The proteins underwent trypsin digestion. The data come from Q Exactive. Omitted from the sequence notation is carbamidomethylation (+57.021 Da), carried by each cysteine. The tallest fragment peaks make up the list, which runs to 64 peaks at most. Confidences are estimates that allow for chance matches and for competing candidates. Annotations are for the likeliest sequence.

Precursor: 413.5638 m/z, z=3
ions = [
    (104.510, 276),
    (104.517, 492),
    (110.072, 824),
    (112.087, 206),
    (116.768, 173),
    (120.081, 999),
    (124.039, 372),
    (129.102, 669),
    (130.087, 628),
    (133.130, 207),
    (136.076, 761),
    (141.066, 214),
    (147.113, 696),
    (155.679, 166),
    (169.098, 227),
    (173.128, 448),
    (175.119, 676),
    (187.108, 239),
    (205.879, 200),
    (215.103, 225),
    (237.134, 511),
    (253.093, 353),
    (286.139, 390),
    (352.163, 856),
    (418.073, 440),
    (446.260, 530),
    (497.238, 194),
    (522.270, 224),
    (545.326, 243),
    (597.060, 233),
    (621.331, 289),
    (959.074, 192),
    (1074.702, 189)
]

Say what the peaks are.
147.113 y1, 446.260 y4, 545.326 y5, 237.134 b2, 352.163 b3, 522.270 b5, 129.102 y1-H2O, 130.087 y1-NH3, 286.139 internal DVA, 110.072 imm. H

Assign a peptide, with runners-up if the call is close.
VHDVAATVDALK (very strong)

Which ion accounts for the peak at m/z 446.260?
The ion y4 accounts for m/z 446.260: the last 4 residues (DALK), charge 1+.

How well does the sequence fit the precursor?
The error is +2.4 ppm, given a calculated m/z of 413.5628.

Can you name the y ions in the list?
y1, y4 and y5.